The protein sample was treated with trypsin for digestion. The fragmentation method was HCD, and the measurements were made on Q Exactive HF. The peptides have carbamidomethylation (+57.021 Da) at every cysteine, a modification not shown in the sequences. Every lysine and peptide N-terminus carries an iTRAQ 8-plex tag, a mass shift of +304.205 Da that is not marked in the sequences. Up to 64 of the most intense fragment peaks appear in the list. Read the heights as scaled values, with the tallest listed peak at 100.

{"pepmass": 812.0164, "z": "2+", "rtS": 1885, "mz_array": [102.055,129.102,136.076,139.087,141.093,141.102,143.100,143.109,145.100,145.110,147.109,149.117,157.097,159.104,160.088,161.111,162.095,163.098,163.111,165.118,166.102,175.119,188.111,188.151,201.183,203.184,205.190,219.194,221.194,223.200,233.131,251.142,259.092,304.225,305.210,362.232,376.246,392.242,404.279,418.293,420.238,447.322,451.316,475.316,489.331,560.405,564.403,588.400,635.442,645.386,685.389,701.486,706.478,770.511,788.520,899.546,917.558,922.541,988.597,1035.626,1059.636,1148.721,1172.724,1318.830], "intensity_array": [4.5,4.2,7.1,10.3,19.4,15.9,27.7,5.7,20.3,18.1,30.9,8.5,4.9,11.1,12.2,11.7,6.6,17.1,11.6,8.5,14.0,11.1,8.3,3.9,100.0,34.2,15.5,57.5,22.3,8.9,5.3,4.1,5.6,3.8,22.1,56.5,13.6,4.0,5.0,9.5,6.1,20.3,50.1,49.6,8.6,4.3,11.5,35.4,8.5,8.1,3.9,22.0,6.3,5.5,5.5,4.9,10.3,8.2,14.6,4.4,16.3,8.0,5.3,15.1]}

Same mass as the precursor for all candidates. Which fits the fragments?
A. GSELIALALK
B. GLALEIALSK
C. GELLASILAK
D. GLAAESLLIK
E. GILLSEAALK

Answer: E
Looking at matched b and y ions, we get 7 for A, 5 for B, 5 for C, 7 for D and 16 for E.

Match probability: 99%
Peak assignments: y1 = 451.316; y2 = 564.403; y3 = 635.442; y4 = 706.478; y6 = 922.541; y7 = 1035.626; y8 = 1148.721; b1 = 362.232; b2 = 475.316; b3 = 588.400; b4 = 701.486; b5 = 788.520; b6 = 917.558; b7 = 988.597; b8 = 1059.636; b9 = 1172.724; b5-H2O = 770.511; b6-H2O = 899.546; a2 = 447.322; a3 = 560.405; imm E = 102.055